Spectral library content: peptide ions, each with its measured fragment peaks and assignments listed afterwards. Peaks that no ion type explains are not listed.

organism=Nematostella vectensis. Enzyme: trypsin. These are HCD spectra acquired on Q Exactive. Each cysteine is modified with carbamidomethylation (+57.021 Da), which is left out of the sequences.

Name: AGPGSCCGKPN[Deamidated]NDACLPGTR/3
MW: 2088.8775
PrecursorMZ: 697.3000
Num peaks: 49
155.082 17 int GP
175.119 7 y1
186.124 8 int GK
212.103 6 int GPG
213.087 6 int PN[Deamidated]
215.624 5 y4++
224.103 3 int PGS-H2O
226.119 3 b3
242.114 8 int PGS
248.069 3 int SC
255.145 6 a4
283.140 5 b4
299.136 3 int GPGS
321.068 8 int CC
327.130 6 int PN[Deamidated]N
333.189 5 y3
346.153 9 int CGK
352.161 3 b5-H2O
378.089 3 int CCG
402.143 3 int PGSC
413.215 11 y4-NH3
430.241 100 y4
442.160 11 int PN[Deamidated]ND
465.123 2 int GSCC
506.188 5 int CCGK
513.194 5 int PN[Deamidated]NDA
543.324 25 y5
608.275 19 y11++
650.236 3 b13-NH3++
654.613 75 y18+++
673.617 6 y19+++
673.952 13 y19+++ 13C
700.834 6 y13++
703.355 43 y6
774.392 38 y7
780.848 8 y14++
781.346 8 y14++ 13C
852.348 3 y15-NH3++
860.862 16 y15++
875.343 3 b9
889.422 11 y8
904.377 19 y16++
924.386 6 y17-NH3++
932.889 22 y17++
933.391 30 y17++ 13C
981.414 8 y18++
1003.465 18 y9
1118.487 6 y10
1215.542 51 y11
Chance of being right: 98%